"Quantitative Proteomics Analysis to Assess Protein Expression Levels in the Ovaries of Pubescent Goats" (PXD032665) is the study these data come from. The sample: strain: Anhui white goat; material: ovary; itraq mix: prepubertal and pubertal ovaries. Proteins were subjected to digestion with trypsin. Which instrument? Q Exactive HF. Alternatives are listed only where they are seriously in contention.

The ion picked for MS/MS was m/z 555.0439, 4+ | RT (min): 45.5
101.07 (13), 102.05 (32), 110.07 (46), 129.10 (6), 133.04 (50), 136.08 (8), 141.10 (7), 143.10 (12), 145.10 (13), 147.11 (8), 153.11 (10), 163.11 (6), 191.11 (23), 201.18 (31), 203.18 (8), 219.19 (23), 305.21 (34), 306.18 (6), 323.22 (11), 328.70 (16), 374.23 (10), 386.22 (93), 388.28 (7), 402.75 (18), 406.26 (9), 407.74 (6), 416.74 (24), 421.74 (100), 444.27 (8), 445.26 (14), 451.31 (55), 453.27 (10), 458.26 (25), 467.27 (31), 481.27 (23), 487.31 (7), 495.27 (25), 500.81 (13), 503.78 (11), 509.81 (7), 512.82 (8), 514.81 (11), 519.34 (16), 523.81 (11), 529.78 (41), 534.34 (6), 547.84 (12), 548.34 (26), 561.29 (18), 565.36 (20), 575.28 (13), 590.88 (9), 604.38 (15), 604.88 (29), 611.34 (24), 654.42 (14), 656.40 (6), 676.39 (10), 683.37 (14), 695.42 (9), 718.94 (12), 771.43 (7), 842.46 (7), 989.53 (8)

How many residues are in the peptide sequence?
The peptide is 13 residues long.

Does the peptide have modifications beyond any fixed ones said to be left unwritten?
The answer is yes: an iTRAQ 8-plex tag on the N-terminus, carbamidomethylation on C7 and an iTRAQ 8-plex tag on K13.

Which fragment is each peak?
451.31 -> y1 +K(+304.21), 565.36 -> y2 +N, 406.26 -> b1 +(+304.21)-T, 519.34 -> b2 +L, 656.40 -> b3 +H, 328.70 -> b3++, 771.43 -> b4 +D, 386.22 -> b4++, 842.46 -> b5 +A, 421.74 -> b5++, 989.53 -> b6 +F, 495.27 -> b6++, 575.28 -> b7++ +C(+57.02), 548.34 -> y2-NH3, 676.39 -> y3-NH3, 101.07 -> immonium Q, 102.05 -> immonium E, 110.07 -> immonium H, 133.04 -> immonium C(cam), 305.21 -> tag ion

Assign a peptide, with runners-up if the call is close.
(+304.21)-TLHDAFC(+57.02)VFEQNK(+304.21) 0.99

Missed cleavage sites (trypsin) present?
The peptide contains none.

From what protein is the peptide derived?
Amine oxidase (LOC102169793, A0A452F378), residues 423 to 435.

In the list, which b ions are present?
b1, b2, b3, b4, b5, b6 and b7.

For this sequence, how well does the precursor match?
Against the calculated m/z of 555.0450, the error is -2.0 ppm.